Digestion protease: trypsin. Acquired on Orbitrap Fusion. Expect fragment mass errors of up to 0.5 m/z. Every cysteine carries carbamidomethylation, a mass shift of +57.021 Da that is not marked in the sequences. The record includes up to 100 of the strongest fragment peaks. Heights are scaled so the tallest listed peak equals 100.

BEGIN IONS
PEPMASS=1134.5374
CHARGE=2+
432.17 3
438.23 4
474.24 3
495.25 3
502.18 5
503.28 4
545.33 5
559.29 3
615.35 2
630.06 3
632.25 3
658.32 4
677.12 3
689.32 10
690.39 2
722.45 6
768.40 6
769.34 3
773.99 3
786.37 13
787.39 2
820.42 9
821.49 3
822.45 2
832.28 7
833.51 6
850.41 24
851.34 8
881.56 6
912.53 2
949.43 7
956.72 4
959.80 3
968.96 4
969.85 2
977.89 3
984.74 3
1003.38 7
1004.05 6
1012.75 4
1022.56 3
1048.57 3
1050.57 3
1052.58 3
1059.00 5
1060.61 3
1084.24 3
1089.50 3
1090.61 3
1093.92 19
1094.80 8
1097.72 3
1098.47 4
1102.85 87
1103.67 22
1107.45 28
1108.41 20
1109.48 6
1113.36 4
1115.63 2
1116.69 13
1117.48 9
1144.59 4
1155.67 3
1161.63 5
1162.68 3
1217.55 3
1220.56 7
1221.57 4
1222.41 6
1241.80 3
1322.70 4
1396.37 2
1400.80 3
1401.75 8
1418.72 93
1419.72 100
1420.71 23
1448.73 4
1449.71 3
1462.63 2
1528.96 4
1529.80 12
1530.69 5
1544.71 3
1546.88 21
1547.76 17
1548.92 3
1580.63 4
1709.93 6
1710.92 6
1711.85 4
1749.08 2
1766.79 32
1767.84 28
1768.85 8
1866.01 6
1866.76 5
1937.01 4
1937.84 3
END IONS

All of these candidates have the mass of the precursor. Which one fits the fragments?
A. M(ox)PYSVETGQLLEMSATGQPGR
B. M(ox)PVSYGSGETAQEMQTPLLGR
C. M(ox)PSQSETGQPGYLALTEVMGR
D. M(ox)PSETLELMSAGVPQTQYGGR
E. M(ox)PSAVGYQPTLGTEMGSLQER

M(ox)PSAVGYQPTLGTEMGSLQER, choice E. Per candidate, the matched b and y ions number 7 for A, 3 for B, 6 for C, 6 for D and 26 for E.

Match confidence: 0.99
Peak annotations:
y3 432.17
a5 474.24
b5 502.18
y4 545.33
b6 559.29
y5-NH3 615.35
y5 632.25
y6 689.32
y6 isotope 690.39
b7 722.45
y7 820.42
y7 isotope 821.49
b8-H2O 832.28
b8 850.41
b8 isotope 851.34
y8 949.43
y18^2+ 968.96
b10 1048.57
y9 1050.57
y10-H2O 1089.50
y10-H2O isotope 1090.61
y10 1107.45
y10 isotope 1108.41
b11-NH3 1144.59
b11 1161.63
b11 isotope 1162.68
y11 1220.56
y11 isotope 1221.57
y13-NH3 1401.75
y13 1418.72
y13 isotope 1419.72
b14 1448.73
b14 isotope 1449.71
y14-NH3 1529.80
y14-NH3 isotope 1530.69
y14 1546.88
y14 isotope 1547.76
y15 1709.93
y15 isotope 1710.92
y16 1766.79
y16 isotope 1767.84
y17 1866.01
y18 1937.01
y18 isotope 1937.84